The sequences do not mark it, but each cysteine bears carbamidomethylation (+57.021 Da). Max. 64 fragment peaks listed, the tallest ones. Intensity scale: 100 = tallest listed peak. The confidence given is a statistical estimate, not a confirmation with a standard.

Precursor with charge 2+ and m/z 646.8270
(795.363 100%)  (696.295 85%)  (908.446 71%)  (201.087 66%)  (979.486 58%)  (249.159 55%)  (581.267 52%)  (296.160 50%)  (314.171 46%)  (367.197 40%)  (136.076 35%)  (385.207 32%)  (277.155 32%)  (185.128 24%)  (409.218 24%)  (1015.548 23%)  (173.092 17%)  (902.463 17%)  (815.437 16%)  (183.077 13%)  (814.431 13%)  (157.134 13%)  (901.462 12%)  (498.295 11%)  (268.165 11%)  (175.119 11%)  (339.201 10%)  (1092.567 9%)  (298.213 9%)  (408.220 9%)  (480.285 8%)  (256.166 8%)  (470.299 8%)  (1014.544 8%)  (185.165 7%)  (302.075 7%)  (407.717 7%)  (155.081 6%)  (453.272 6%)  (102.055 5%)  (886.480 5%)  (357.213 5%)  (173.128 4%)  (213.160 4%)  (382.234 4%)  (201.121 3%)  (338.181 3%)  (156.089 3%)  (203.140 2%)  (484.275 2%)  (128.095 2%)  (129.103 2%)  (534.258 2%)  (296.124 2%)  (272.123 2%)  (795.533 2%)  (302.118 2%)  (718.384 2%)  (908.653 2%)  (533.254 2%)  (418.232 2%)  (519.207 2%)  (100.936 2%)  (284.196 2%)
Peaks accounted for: {"102.055": "a1", "136.076": "imm. Y", "157.134": "int. AL-CO", "173.092": "a2", "175.119": "y1", "183.077": "b2-H2O", "185.128": "int. AL", "185.165": "int. LV-CO", "201.087": "b2", "213.160": "int. LV", "256.166": "int. ALA", "272.123": "int. VDG", "284.196": "int. ALV", "296.160": "b3-H2O", "298.213": "int. LAL", "314.171": "b3", "338.181": "y2", "357.213": "a4", "367.197": "b4-H2O", "385.207": "b4", "409.218": "y3", "470.299": "a5", "480.285": "b5-H2O", "498.295": "b5", "581.267": "y5", "696.295": "y6", "795.363": "y7", "908.446": "y8", "979.486": "y9", "1092.567": "y10"}
Peptide: EALALVDGDAYR
Confidence: near certain, 99%
Modifications: none
Chemical formula: C56H89N15O20
Precursor mass error: -1.1 ppm
Protein match: Threonine--tRNA ligase (thrS, A0A3Q8C9X4)
Protein positions: 144-155
Observed mass: 1291.639 Da
Order taken from the database: E1-A2, G8-D9

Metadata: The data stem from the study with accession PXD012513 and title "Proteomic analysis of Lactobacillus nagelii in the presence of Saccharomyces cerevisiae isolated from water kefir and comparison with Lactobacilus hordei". Conditions of this sample: organism: Liquorilactobacillus hordei; strain: TMW 1.1822; material: whole culture cells; treatment: none (single culture); time: 10 hour; medium: water kefir medium. Protease used: trypsin. MS2 spectra: HCD, acquired on Q Exactive HF.